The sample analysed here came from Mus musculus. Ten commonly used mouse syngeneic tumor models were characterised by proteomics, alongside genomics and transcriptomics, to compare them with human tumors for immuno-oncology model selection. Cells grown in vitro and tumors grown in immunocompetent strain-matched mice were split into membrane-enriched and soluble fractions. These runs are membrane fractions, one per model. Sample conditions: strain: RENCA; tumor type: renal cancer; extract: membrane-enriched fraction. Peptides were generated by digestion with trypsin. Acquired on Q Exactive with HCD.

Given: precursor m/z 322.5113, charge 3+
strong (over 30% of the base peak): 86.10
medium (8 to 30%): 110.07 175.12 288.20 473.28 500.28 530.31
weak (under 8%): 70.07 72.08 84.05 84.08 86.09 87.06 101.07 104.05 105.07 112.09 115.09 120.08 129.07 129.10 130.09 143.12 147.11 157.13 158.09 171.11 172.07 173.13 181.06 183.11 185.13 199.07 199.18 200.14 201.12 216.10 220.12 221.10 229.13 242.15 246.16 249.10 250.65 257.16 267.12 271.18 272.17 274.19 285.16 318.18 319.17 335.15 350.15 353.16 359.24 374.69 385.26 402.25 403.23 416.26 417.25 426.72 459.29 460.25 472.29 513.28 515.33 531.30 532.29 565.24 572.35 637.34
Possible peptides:
1. LSQHPDIR | firm
Elemental formula: C41H68N14O13; Calculated monoisotopic mass: 964.5090 Da; Mass error: +3.1 ppm; Share of listed intensity explained: 59%; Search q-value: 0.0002; From protein: Mitochondrial 10-formyltetrahydrofolate dehydrogenase (Aldh1l2, Q8K009); Neutral mass: 964.512 Da
Fragment annotation: 70.07 -> immonium P; 84.05 -> immonium Q-NH3; 86.10 -> immonium L/I; 101.07 -> immonium Q; 110.07 -> immonium H; 112.09 -> immonium R-NH3; 158.09 -> y(1)-NH3; 173.13 -> a(2); 175.12 -> y(1); 183.11 -> b(2)-H2O; 201.12 -> b(2); 216.10 -> int(SQ); 250.65 -> y(4)(2+); 271.18 -> y(2)-NH3; 288.20 -> y(2); 319.17 -> y(5)(2+); 335.15 -> int(SQH-H2O); 350.15 -> int(HPD); 353.16 -> int(SQH); 374.69 -> y(6)-NH3(2+); 403.23 -> y(3); 426.72 -> y(7)(2+); 500.28 -> y(4); 637.34 -> y(5)